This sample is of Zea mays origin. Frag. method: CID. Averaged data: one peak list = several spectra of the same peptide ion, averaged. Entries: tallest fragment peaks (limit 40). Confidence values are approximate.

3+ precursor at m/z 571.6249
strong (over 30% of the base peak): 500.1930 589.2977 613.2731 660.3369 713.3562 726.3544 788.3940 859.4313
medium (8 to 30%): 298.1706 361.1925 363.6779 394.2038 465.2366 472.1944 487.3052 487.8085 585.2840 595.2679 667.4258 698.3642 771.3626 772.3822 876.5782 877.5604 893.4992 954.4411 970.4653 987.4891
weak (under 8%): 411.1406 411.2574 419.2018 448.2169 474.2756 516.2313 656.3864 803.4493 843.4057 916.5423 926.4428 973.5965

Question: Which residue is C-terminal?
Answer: Residue: arginine (R).

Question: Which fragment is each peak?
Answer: 361.1925 [y2+], 472.1944 [a5+], 474.2756 [y3+], 500.1930 [b5+], 585.2840 [a6+], 589.2977 [y4+], 595.2679 [b6-H2O+], 613.2731 [b6+], 660.3369 [y5+], 698.3642 [y12-H2O++], 726.3544 [b7+], 771.3626 [y6-NH3+], 788.3940 [y6+], 859.4313 [y7+], 970.4653 [y8-NH3+], 987.4891 [y8+]

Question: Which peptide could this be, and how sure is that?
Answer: PSDAELLQAQADIWR
Confidence: 99%